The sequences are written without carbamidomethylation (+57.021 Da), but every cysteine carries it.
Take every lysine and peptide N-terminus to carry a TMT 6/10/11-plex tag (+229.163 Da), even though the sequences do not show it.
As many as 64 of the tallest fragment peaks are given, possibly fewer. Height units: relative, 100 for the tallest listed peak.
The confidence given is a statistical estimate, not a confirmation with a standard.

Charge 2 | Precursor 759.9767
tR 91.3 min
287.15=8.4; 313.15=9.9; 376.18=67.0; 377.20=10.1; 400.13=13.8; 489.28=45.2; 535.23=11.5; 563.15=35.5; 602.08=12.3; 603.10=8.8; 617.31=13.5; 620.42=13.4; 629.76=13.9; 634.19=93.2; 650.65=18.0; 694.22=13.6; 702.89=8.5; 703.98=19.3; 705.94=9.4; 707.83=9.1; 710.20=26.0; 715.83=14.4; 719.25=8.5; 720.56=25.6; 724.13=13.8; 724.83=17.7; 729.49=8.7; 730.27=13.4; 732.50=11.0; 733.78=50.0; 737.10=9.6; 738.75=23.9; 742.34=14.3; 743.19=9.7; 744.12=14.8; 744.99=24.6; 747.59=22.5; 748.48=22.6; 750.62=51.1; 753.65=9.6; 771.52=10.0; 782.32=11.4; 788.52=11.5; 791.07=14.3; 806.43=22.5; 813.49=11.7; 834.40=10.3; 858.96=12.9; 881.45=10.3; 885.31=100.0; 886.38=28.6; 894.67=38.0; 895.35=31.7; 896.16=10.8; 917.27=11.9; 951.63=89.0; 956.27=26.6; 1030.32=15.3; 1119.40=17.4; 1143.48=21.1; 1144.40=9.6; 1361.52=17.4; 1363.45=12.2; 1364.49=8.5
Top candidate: GLYAPWLLK
P(correct): 99%
PTMs: only the fixed ones | Elemental formula: C70[13C]8H121N13[15N]2O15 | Calculated mass: 1517.9376 Da | Precursor mass error: +0.8 ppm | Organism: Mus musculus | Residues whose order the peaks leave open: none
Annotated peaks: y(1) +K (376.18); y(2) +L (489.28); y(3) +L (602.08); y(4) +W (788.52); y(5) +P (885.31); y(6) +A (956.27); y(7) +Y (1119.40); b(1) +G (287.15); b(2) +L (400.13); b(3) +Y (563.15); b(4) +A (634.19); b(6) +PW (917.27); b(7) +L (1030.32); b(8) +L (1143.48); a(3) (535.23); precursor-H2O++ (750.62); y(1) 13C (377.20); y(5) 13C (886.38); b(8) 13C (1144.40)

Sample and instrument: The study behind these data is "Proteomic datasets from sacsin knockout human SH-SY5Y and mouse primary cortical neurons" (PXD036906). Organism(s): Mus musculus. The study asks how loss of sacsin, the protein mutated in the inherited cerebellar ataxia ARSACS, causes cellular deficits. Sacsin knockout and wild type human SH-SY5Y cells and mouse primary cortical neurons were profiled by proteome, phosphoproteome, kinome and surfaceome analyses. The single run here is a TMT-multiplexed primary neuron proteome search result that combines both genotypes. Enzymatic digestion was performed using trypsin. Fragmentation used: CID. Fragment masses are of low resolution, good to about 0.5 m/z.